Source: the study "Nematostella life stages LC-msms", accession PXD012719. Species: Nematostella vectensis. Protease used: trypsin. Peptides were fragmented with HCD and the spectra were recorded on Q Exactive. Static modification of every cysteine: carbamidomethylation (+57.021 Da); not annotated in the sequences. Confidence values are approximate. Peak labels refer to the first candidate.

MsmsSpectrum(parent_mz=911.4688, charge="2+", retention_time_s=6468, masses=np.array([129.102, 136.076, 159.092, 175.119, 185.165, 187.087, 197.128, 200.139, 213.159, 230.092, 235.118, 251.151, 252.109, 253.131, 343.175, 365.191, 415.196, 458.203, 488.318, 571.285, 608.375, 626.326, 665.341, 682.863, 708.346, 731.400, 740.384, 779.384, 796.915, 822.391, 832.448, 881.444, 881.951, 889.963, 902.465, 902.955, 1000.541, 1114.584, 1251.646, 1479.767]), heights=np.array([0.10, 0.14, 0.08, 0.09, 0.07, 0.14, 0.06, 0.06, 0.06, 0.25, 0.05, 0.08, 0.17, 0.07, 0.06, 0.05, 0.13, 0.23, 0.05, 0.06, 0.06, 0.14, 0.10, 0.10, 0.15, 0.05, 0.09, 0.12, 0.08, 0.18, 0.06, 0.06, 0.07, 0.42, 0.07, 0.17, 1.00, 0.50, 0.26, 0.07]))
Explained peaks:
mz,ion
175.119,y1
488.318,y4
731.400,y6
832.448,y7
1000.541,y9
1114.584,y10
1251.646,y11
626.326,y11^2
682.863,y12^2
1479.767,y13
740.384,y13^2
796.915,y14^2
230.092,b1
343.175,b2
458.203,b3
571.285,b4
708.346,b5
822.391,b6
902.465,parent-H2O^2
902.955,parent-NH3^2
185.165,int. VI-CO
213.159,int. VI
251.151,int. LH
252.109,int. HN
365.191,int. LHN
159.092,imm. W
Interpretation: [Carbamyl]-WIDLHNPATNEVITR
ID confidence: strong, 85%
Close rivals: other (very weak, 15%)
Mass error: +3.3 ppm
Matched intensity: 73%
Bond coverage: 10 of 14
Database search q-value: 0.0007
Taxon: Nematostella vectensis
Residues whose order the peaks leave open: P7-A8, N10-E11, V12-T14